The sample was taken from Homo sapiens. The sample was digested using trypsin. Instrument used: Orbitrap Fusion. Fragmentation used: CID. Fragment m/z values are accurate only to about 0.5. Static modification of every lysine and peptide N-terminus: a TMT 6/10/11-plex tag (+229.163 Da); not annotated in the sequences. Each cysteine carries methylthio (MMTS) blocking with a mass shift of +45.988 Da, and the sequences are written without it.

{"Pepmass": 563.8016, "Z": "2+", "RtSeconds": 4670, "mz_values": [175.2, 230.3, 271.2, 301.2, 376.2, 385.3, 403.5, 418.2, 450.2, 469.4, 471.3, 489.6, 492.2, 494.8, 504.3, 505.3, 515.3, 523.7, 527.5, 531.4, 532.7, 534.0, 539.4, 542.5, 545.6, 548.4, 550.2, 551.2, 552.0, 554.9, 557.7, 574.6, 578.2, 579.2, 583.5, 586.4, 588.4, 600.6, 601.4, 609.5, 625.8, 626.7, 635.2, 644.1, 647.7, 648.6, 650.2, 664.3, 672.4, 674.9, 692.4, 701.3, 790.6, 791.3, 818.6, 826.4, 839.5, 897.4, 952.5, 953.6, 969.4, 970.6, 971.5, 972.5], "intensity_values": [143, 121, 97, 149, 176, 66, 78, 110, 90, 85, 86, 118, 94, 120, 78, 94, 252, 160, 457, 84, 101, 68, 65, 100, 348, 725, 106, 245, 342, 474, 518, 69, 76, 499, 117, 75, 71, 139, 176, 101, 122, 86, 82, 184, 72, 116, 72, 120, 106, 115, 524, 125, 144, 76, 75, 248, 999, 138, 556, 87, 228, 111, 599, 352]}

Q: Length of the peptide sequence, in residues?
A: It contains 7 residues.

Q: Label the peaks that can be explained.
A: y1+ 175.2, y2-NH3+ 271.2, b1+ 301.2, b2+ 450.2, y4+ 548.4, a3+ 551.2, p-H2O++ 554.9, b3+ 579.2, a4+ 664.3, b4+ 692.4, y6+ 826.4, b5+ 839.5, b6+ 952.5, b6+ M+1 953.6

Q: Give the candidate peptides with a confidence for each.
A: ACELFLR (prob. 99%)

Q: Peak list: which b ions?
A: b1, b2, b3, b4, b5 and b6.